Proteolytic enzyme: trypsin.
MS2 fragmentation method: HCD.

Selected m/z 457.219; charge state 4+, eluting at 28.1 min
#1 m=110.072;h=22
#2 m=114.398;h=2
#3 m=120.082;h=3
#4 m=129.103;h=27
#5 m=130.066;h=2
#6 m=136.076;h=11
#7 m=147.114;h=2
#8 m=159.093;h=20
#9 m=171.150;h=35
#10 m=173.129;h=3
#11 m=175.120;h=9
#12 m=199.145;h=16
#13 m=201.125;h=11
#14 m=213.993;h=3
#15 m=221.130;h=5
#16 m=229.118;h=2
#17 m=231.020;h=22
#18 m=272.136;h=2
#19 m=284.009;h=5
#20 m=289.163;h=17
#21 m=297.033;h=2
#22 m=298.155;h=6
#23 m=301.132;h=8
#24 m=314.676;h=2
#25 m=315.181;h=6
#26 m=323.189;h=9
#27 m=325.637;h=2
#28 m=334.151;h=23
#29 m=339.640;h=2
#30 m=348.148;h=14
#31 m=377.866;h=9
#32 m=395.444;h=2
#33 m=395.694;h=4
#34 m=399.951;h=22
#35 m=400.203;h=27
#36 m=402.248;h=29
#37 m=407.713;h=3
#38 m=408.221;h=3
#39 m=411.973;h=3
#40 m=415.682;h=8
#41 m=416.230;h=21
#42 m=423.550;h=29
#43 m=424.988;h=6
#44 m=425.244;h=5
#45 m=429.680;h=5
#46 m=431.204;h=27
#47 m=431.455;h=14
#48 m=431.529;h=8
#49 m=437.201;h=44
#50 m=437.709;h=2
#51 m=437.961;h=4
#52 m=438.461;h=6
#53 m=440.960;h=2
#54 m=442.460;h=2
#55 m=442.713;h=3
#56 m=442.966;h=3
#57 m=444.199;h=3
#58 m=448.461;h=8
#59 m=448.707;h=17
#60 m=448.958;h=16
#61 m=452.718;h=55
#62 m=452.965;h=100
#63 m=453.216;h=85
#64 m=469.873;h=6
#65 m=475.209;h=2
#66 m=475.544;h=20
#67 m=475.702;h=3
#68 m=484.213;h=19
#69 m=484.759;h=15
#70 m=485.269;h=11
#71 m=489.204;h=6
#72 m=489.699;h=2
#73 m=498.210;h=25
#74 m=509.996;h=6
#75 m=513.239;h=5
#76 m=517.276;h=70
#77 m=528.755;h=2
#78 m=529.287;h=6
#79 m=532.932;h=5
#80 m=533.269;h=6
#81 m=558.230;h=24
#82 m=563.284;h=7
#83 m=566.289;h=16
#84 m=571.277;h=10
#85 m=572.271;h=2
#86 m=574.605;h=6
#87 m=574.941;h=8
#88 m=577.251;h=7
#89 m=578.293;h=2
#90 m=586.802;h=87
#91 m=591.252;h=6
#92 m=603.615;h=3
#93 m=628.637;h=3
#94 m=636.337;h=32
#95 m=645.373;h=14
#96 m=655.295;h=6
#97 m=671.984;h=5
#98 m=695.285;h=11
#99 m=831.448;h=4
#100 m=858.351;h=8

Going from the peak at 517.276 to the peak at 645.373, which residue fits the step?
Gap: 128.097 | Match: lysine (K) | Residue mass: 128.095

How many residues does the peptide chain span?
Peptide length = 14 residues.

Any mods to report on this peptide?
No, there is none to report.

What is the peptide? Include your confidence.
NDRGDHYHWKDLNR (very high)

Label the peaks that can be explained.
mz,ion
175.120,y1
289.163,y2
402.248,y3
517.276,y4
645.373,y5
323.189,y5++
831.448,y6
416.230,y6++
484.759,y7++
566.289,y8++
377.866,y8+++
423.550,y9+++
532.932,y12+++
399.951,y12++++
571.277,y13+++
558.230,b5
695.285,b6
348.148,b6++
858.351,b7
429.680,b7++
498.210,b8++
591.252,b9++
655.295,b10++
437.201,b10+++
475.544,b11+++
513.239,b12+++
272.136,y2-NH3
314.676,y5-NH3++
407.713,y6-NH3++
489.204,b8-H2O++
489.699,b8-NH3++
452.718,p-H2O++++
452.965,p-NH3++++
201.125,internal DL-CO
229.118,internal DL
301.132,internal HY
315.181,internal WK
110.072,H immonium
136.076,Y immonium
159.093,W immonium
400.203,y12++++ 13C
453.216,p-NH3++++ 13C
533.269,y12+++ 13C